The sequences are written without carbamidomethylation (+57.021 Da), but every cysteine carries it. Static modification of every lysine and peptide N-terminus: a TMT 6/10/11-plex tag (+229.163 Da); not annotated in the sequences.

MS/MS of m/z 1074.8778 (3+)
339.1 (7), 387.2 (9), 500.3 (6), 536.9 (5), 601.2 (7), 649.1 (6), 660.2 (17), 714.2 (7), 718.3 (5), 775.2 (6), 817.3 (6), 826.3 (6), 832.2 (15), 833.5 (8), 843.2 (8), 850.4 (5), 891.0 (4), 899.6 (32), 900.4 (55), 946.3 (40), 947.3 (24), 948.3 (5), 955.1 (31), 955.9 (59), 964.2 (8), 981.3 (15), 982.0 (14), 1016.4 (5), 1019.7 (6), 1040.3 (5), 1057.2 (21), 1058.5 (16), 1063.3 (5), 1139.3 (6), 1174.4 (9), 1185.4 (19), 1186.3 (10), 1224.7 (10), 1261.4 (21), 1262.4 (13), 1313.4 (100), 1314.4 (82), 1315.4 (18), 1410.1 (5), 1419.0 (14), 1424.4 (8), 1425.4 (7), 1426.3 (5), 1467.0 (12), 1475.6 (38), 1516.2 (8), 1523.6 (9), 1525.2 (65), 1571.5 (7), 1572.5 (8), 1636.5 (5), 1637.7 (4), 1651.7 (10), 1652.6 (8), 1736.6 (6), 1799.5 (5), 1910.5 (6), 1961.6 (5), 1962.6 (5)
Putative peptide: EIELENDLQPLQFYSVENGDCLLVR (secure)
Modified residues: only the fixed ones | Chemical formula: C139[13C]4H225N34[15N]O47S | Calculated mass: 3221.6117 Da | Matched intensity: 75% | From protein: Tubulin-specific chaperone E (Tbce, Q8CIV8) | Residues: 499-523 | Species: Mus musculus | Stretches of unproven order: E1-E3, N6-L8, P10-L11, V16-E17
Ion assignments:
y3+: 387.2
y4+: 500.3
b3+: 601.2
y5+: 660.2
b4+: 714.2
y6+: 775.2
b12-H2O++: 817.3
y7+: 832.2
b5+: 843.2
y14++: 850.4
b13-H2O++: 891.0
b13++: 900.4
y8+: 946.3
y8+ isotope: 947.3
y16++: 955.9
b14++: 981.3
y9-H2O+: 1057.2
y10+: 1174.4
b8+: 1185.4
b8+ isotope: 1186.3
b19++: 1224.7
y11+: 1261.4
y11+ isotope: 1262.4
b9+: 1313.4
b9+ isotope: 1314.4
b22++: 1419.0
y12+: 1424.4
y12+ isotope: 1425.4
b23++: 1475.6
b24-NH3++ or b24-H2O++: 1516.2
b11+: 1523.6
b24++: 1525.2
y13+: 1571.5
y13+ isotope: 1572.5
b12+: 1651.7
b12+ isotope: 1652.6

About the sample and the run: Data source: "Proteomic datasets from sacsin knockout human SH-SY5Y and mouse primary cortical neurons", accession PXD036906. Organism: Mus musculus. Proteolytic enzyme: trypsin. MS/MS fragmentation: CID. Fragments were measured at unit resolution, so match them within 0.5 m/z.